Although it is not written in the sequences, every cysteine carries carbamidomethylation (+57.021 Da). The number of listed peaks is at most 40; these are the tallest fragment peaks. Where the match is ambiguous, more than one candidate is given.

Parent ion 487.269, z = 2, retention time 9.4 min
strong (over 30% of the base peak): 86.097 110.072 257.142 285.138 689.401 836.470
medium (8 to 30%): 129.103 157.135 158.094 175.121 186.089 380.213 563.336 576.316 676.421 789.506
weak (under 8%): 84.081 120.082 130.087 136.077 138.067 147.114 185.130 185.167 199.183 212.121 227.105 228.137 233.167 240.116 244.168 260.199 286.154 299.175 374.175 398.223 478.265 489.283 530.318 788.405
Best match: HFLSSVQR - 99%
Mods: none
Molecular formula: C43H68N14O12
Intensity explained: 75%
Organism: Saccharomyces cerevisiae
Identified fragments: 175.121: y1 +R; 489.283: y4 +SVQ; 576.316: y5 +S; 689.401: y6 +L; 836.470: y7 +F; 285.138: b2 +HF; 398.223: b3 +L; 158.094: y1-NH3; 286.154: y2-NH3; 380.213: b3-H2O; 257.142: a2; 478.265: precursor-H2O^2; 228.137: int(VQ); 86.097: L/I immonium; 110.072: H immonium; 120.082: F immonium
Probably mixed in: NAILYRPK (2+), giving 147.114: y1; 186.089: b2; 244.168: y2; 299.175: b3; 563.336: y4; 676.421: y5; 789.506: y6

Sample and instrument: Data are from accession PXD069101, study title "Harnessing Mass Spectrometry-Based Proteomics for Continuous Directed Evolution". Taxon: Saccharomyces cerevisiae. Sample conditions: method: nano C18 LC, Orbitrap Fusion DDA, label-free. The sample was digested using trypsin. Fragmentation | HCD.